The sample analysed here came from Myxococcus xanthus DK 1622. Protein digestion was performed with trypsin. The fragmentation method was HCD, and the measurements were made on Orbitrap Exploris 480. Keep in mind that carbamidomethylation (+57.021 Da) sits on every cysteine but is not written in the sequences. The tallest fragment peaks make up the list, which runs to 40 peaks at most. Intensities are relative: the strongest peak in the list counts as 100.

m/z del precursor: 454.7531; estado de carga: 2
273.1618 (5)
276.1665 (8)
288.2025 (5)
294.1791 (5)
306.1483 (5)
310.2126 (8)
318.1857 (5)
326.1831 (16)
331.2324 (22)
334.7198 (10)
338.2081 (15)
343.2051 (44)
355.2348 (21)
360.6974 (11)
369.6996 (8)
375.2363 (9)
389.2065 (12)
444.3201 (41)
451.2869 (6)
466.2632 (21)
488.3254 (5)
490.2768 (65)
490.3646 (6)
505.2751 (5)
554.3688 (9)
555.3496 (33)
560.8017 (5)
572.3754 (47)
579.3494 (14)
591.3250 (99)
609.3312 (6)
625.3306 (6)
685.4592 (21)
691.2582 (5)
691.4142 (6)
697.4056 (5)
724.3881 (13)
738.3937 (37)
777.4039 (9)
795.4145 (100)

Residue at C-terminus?
Arginine [R].

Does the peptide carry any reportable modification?
Negative.

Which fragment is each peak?
y3 = 343.2051 | y4 = 490.2768 | y5 = 591.3250 | y6 = 738.3937 | y6(2+) = 369.6996 | y7 = 795.4145 | y3-NH3 = 326.1831 | y6-H2O(2+) = 360.6974 | y7-H2O = 777.4039 | y7-H2O(2+) = 389.2065

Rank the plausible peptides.
LGFTFPAR - firm, 99%

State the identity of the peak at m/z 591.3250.
m/z: 591.3250 | Ion: y5 | Description: the last 5 residues (TFPAR), charge 1+

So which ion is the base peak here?
m/z 795.4145 is due to y7, that is, the last 7 residues (GFTFPAR), charge 1+.

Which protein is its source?
Methyltransferase domain-containing protein (MXAN_3190, Q1D7I2), residues 139 to 146.